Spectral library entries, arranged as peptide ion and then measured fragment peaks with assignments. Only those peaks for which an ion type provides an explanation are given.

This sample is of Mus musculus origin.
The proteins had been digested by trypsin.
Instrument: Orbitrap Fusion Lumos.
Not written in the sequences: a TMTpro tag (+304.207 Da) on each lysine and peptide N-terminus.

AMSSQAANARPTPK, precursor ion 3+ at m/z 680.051
305.214	455	tag ion
348.255	158	a1
376.251	559	b1
451.320	397	y1
507.292	302	b2
548.373	999	y2
746.473	463	y4
766.431	164	y12^2
809.416	204	b5
880.454	265	b6
1158.687	147	y8
1229.724	148	y9
1531.850	160	y12
1662.893	332	y13
P(correct): 0.99

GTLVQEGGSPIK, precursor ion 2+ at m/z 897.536
305.215	245	tag ion
362.236	224	b1
435.289	72	a2
451.321	955	y1
463.284	431	b2
548.373	247	a3
564.406	81	y2
576.368	679	b3
647.443	130	a4
661.458	999	y3
675.437	716	b4
748.490	206	y4
775.500	69	a5
803.497	429	b5
862.533	353	y6
932.538	353	b6
973.567	78	y7-H2O
989.560	132	b7
991.575	249	y7
1046.581	166	b8
1101.623	80	y8-H2O
1105.622	174	a9
1115.603	160	b9-H2O
1119.632	160	y8
1133.614	500	b9
1218.702	148	y9
1331.782	67	y10
1343.753	155	b11
P(correct): 0.99